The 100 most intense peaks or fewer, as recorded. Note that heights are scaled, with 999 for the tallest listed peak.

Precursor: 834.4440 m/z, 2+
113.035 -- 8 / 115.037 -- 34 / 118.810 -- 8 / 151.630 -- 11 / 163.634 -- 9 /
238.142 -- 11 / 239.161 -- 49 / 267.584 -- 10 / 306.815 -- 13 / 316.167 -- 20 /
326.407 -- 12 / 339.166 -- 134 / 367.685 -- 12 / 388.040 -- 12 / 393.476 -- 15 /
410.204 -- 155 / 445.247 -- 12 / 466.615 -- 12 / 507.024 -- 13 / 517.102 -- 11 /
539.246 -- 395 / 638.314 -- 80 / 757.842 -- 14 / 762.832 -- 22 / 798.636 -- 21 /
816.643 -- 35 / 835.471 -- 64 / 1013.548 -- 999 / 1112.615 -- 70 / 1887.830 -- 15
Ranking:
#1 QVQAEVPGSPIFVMR[+10.0083], probability 60%
Neutral mass: 1666.873 Da
Assigned peaks:
316.167,y2
339.166,b3-17
410.204,b4-17
445.247,int. SPIF
539.246,b5-17
638.314,b6-17
1013.548,y9
1112.615,y10

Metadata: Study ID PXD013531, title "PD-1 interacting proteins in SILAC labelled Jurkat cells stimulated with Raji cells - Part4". The biological source of the sample is Homo sapiens. Sample details: strain: Jurkat T cells with heavy-labelled Raji B cells; material: PD-1-OST affinity-purified complexes from cell lysate; extract: Strep-Tactin affinity purification. Peptides were produced with trypsin as the protease. The mass spectrometer used for acquisition was Orbitrap Fusion Lumos. Note that fragments of known charge are reported as if singly charged.